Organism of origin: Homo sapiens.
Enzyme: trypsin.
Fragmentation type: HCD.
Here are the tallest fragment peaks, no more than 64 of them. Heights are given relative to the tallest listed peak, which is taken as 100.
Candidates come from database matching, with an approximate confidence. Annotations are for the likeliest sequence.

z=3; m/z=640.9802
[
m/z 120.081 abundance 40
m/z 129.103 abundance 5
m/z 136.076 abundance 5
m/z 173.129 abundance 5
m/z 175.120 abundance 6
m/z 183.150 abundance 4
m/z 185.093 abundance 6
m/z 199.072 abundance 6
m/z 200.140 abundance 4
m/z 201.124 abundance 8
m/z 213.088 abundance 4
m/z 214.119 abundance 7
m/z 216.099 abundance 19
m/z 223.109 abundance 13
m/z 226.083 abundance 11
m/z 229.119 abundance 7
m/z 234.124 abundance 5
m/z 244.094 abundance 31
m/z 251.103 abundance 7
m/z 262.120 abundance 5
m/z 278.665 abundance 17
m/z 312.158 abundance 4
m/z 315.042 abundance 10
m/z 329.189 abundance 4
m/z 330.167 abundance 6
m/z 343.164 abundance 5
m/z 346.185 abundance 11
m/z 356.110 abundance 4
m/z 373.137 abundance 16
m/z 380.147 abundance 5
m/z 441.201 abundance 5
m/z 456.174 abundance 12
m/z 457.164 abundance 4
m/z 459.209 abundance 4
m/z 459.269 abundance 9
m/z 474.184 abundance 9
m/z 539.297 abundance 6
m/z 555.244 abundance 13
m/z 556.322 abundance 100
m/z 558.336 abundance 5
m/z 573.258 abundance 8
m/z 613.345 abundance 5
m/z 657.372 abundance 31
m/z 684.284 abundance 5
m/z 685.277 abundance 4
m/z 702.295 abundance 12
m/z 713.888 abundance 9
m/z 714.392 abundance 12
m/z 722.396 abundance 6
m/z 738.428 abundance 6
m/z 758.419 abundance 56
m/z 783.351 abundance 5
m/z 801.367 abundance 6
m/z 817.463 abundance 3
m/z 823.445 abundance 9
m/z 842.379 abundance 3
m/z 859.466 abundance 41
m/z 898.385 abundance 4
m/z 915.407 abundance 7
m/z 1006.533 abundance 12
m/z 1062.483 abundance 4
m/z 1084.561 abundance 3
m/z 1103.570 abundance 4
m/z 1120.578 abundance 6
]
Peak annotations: 175.120 = y(1); 346.185 = y(3); 459.269 = y(4); 556.322 = y(5); 278.665 = y(5)^2; 657.372 = y(6); 329.189 = y(6)^2; 758.419 = y(7); 859.466 = y(8); 1006.533 = y(9); 1120.578 = y(10); 244.094 = b(2); 373.137 = b(3); 474.184 = b(4); 573.258 = b(5); 702.295 = b(6); 801.367 = b(7); 915.407 = b(8); 1062.483 = b(9); 539.297 = y(5)-NH3; 226.083 = b(2)-H2O; 356.110 = b(3)-NH3; 456.174 = b(4)-H2O; 555.244 = b(5)-H2O; 684.284 = b(6)-H2O; 685.277 = b(6)-NH3; 783.351 = b(7)-H2O; 898.385 = b(8)-NH3; 216.099 = a(2); 173.129 = int(TV-CO); 201.124 = int(TV); 214.119 = int(VN); 229.119 = int(VE); 234.124 = int(NF-CO); 262.120 = int(NF); 312.158 = int(ETV-H2O); 330.167 = int(ETV); 343.164 = int(EVN); 459.209 = int(EETV); 120.081 = F immonium
Likeliest peptide: NEETVEVNFTTTPLGNR - 99%
PTMs: none
Theoretical neutral mass: 1919.9225 Da
Precursor error: -1.9 ppm
Backbone bonds with an ion: 14 of 16
Order not fixed by the main ion series: N1-E2, G15-N16